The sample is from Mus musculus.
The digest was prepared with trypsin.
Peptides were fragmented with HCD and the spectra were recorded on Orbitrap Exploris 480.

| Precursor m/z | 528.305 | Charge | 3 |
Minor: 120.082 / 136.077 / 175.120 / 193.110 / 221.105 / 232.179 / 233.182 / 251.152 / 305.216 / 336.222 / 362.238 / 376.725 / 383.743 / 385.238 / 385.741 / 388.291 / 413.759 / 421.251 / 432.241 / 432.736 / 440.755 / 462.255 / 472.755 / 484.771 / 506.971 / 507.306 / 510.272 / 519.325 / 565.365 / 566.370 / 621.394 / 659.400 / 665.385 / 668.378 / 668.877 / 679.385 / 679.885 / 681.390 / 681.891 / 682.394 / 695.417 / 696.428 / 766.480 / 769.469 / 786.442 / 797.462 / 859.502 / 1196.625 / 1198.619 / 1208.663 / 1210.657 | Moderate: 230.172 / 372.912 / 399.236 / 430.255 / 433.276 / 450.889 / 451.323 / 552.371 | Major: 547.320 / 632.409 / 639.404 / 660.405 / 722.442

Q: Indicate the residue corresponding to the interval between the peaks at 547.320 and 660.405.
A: They sit 113.085 apart, and that matches leucine or isoleucine (L/I) (residue mass 113.084).

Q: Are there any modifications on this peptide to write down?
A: Yes, record a TMTpro tag on the N-terminus, oxidation on M6 and a TMTpro tag on K9.

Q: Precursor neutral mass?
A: 1581.893 Da, obtained as 3 × (m/z − 1.00728).

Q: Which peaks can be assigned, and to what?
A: 451.323 (y1) | 552.371 (y2) | 639.404 (y3) | 786.442 (y4) | 462.255 (y5++) | 362.238 (b1) | 433.276 (b2) | 547.320 (b3) | 660.405 (b4) | 797.462 (b5) | 399.236 (b5++) | 472.755 (b6++) | 621.394 (y3-H2O) | 722.442 (y4-CH4SO) | 859.502 (y5-CH4SO) | 430.255 (y5-CH4SO++) | 519.325 (a3) | 632.409 (a4) | 769.469 (a5) | 506.971 (p-CH4SO+++) | 251.152 (int(IH)) | 305.216 (intact tag) | 507.306 (p-CH4SO+++ isotope)

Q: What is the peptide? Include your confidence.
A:
1. (+304.21)-GANIHM(+15.99)STK(+304.21), probability 99%

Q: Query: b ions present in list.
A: b1, b2, b3, b4, b5 and b6.